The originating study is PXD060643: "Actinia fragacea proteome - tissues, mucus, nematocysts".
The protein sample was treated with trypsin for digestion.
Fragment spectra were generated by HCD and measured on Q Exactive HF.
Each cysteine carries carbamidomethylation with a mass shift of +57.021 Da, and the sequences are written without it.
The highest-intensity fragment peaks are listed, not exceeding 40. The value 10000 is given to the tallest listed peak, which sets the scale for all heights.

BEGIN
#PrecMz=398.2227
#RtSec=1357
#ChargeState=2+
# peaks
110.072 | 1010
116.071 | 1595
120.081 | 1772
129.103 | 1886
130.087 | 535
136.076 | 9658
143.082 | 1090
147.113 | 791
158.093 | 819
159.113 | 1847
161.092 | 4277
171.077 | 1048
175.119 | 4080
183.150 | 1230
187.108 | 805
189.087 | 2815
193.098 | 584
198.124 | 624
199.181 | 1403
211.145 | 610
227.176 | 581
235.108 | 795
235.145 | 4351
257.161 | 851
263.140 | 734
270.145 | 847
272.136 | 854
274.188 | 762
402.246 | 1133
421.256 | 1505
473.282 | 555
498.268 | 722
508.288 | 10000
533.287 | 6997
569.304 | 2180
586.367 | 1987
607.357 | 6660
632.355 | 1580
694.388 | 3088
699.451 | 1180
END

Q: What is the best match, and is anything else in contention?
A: TSVSFVR (0.99)

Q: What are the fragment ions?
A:
* 120.081 = imm(F)
* 158.093 = y1-NH3
* 159.113 = internal SV-CO
* 161.092 = a2
* 171.077 = b2-H2O
* 175.119 = y1
* 187.108 = internal SV
* 189.087 = b2
* 235.108 = internal SF
* 257.161 = y2-NH3
* 270.145 = b3-H2O
* 274.188 = y2
* 421.256 = y3
* 508.288 = y4
* 607.357 = y5
* 694.388 = y6

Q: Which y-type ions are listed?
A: y1, y2, y3, y4, y5 and y6.

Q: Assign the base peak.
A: m/z 508.288 corresponds to y4, i.e. the last 4 residues (SFVR), charge 1+.

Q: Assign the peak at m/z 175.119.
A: m/z 175.119: y1, the last residue (R), charge 1+.